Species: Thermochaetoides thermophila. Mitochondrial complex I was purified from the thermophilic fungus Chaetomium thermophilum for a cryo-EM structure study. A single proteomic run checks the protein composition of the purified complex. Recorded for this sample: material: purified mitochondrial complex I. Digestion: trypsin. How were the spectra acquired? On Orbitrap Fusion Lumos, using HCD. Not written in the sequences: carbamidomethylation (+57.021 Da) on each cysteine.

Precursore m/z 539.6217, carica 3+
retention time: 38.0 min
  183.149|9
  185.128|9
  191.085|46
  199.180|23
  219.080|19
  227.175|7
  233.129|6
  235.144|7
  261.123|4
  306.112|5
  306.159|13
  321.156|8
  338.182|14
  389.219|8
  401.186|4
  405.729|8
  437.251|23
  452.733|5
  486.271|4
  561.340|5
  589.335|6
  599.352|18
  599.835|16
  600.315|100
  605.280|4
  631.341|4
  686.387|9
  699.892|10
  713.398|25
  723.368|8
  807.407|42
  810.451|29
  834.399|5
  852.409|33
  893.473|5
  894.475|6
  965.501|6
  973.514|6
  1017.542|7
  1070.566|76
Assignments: 338.18 y2+; 437.25 y3+; 600.32 y4+; 713.40 y5+; 810.45 y6+; 405.73 y6++; 973.51 y7+; 1070.57 y8+; 599.84 y9++; 699.89 y11++; 219.08 b2+; 306.11 b3+; 807.41 b7+; 452.73 b8++; 1017.54 b9+; 321.16 y2-NH3+; 401.19 b4-H2O+; 631.34 b11-H2O++; 191.09 a2+; 233.13 internal PY-CO; 261.12 internal PY; 389.22 internal KPY; 486.27 internal KPYP
Candidate: SMSIKPYPIYVYR, probability 0.99
Modifications: none
Monoisotopic mass: 1615.8432 Da
Share of listed intensity explained: 73%
Cleavages seen: 10 of 12
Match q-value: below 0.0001
Protein match: Cation-transporting ATPase-like protein (CTHT_0032200, G0S4Z4)
Protein positions: 253-265
Precursor neutral mass: 1615.843 Da
Order not shown by the fragments: S1-M2, Y12-R13